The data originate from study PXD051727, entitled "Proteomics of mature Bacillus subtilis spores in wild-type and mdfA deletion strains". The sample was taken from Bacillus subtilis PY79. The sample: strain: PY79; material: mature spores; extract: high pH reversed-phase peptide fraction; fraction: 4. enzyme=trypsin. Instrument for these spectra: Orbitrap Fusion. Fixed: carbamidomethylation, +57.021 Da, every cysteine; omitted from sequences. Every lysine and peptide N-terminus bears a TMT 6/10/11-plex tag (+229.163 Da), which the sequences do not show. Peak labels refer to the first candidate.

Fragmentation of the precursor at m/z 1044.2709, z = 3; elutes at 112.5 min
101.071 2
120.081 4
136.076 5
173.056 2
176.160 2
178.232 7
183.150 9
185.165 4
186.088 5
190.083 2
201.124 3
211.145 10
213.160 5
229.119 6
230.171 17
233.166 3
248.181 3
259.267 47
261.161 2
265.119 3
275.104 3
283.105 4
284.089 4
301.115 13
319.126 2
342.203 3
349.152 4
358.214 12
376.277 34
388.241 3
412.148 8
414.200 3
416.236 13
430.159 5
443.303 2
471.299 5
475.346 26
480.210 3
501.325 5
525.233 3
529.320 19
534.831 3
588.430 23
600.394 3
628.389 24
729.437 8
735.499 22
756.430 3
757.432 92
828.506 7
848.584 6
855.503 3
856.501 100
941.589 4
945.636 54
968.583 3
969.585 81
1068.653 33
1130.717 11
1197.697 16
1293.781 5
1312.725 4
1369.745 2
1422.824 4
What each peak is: y_1+ +K 376.28 | y_2+ +V 475.35 | y_3+ +L 588.43 | y_4+ +F 735.50 | y_5+ +L 848.58 | y_6+ +P 945.64 | y_8+ +GQ 1130.72 | y_9+ +Y 1293.78 | y_10+ +E 1422.82 | b_2+ +GE 416.24 | b_3+ +I 529.32 | b_4+ +V 628.39 | b_5+ +E 757.43 | b_6+ +V 856.50 | b_7+ +L 969.59 | b_8+ +V 1068.65 | b_9+ +E 1197.70 | a_2+ 388.24 | a_3+ 501.33 | a_4+ 600.39 | a_5+ 729.44 | a_6+ 828.51 | a_7+ 941.59 | int PL-CO 183.15 | int IV-CO 185.17 | int GQ 186.09 | int VE-CO 201.12 | int PL 211.15 | int IV 213.16 | int VE 229.12 | int LF-CO 233.17 | int LF 261.16 | int ENG-H2O 283.11 | int ENG 301.12 | int EIV 342.20 | int YGQ 349.15 | int PLF 358.21 | int PLFL 471.30 | Imm-Q 101.07 | Imm-F 120.08 | Imm-Y 136.08 | intact tag 230.17
Ranking:
* GEIVEVLVENGQLVEYGQPLFLVK - 90%
Modifications: only the fixed ones | Calculated monoisotopic mass: 3129.7731 Da | Intensity explained: 86% | Protein match: Biotin carboxyl carrier protein of acetyl-CoA carboxylase (accB, P49786) | Taxon: Bacillus subtilis | Measured neutral mass: 3129.791 Da